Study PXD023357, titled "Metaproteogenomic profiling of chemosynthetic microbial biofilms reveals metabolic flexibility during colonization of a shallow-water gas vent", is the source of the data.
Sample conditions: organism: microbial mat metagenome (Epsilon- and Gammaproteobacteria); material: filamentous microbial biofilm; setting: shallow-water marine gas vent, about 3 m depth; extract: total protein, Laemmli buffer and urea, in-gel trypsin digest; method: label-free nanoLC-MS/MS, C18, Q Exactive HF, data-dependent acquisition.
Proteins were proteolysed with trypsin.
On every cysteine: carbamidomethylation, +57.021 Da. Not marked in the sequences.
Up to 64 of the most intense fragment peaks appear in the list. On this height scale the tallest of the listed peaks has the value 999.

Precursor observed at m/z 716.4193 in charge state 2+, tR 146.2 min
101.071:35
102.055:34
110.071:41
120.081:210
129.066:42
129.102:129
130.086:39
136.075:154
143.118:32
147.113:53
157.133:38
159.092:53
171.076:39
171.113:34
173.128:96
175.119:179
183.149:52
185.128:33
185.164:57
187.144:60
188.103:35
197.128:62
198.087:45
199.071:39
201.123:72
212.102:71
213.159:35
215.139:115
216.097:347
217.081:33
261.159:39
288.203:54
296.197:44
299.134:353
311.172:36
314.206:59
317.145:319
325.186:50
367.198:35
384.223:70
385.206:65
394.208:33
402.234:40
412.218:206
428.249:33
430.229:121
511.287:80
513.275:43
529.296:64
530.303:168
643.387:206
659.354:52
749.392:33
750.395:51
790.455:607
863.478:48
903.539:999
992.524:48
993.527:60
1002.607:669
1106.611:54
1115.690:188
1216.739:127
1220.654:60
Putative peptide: TNTLVIFINQIR
Certainty: firm
Other candidates: none
Elemental formula: C65H110N18O18
Share of listed intensity explained: 76%
Measured neutral mass: 1430.824 Da
Residues whose order the peaks leave open: T1-N2, N9-Q10
Annotation: immonium Q (101.071), immonium F (120.081), y1 (175.119), internal-LV-CO (185.164), internal-TL-CO (187.144), a2 (188.103), internal-TL-H2O (197.128), b2-H2O (198.087), b2-NH3 (199.071), internal-LV (213.159), internal-TL (215.139), b2 (216.097), internal-IF (261.159), y2 (288.203), internal-TLV-H2O (296.197), b3-H2O (299.134), internal-TLV (314.206), b3 (317.145), a4 (402.234), b4-H2O (412.218), internal-NTLV (428.249), b4 (430.229), b5-H2O (511.287), y4-NH3 (513.275), b5 (529.296), y4 (530.303), y5 (643.387), y6 (790.455), y7 (903.539), y8 (1002.607), y9 (1115.690), y10 (1216.739)